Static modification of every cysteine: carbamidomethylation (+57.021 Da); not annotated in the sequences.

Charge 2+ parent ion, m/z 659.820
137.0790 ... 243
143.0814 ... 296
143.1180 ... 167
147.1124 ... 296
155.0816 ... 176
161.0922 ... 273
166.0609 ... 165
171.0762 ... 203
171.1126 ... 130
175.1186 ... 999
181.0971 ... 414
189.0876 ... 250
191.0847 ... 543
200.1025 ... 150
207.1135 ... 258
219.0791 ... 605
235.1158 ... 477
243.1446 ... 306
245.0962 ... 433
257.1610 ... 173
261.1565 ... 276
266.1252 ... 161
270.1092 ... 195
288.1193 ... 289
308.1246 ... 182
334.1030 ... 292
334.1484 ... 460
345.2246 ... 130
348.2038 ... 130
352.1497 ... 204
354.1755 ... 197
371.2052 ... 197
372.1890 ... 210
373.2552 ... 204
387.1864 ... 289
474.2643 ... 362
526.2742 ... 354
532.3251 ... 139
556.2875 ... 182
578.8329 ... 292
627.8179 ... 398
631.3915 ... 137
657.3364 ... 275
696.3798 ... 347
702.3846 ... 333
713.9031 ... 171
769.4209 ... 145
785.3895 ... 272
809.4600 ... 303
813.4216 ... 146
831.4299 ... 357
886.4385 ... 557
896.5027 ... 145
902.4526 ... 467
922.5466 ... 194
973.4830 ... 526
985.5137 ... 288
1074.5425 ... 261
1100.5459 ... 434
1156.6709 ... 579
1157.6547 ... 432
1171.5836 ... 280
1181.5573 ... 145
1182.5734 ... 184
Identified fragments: 175.1186 (y1 +R), 345.2246 (y3 +AV), 474.2643 (y4 +E), 702.3846 (y6 +LD), 831.4299 (y7 +E), 902.4526 (y8 +A), 973.4830 (y9 +A), 1074.5425 (y10 +T), 1171.5836 (y11 +P), 245.0962 (b2 +M(+15.99)P), 257.1610 (y2-17), 813.4216 (y7-18), 181.0971 (b2-64), 627.8179 (parent-64(2+))
Peptide candidates:
- M(+15.99)PTAAELDEAVR (99%)
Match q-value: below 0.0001
Taxon: Cupriavidus metallidurans
Neutral mass: 1317.625 Da
Probably mixed in: M(+15.99)ADVTQTYFAR, charge 2, m/z 659.81; its peaks: 219.0791 (b2), 556.2875 (y4), 657.3364 (y5), 785.3895 (y6), 886.4385 (y7), 985.5137 (y8)

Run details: Sample: Cupriavidus metallidurans CH34. Experimental condition: medium: Tris-buffered mineral salt medium with sodium gluconate. Digestion enzyme: trypsin. Which instrument and fragmentation? Orbitrap Exploris 480 and HCD.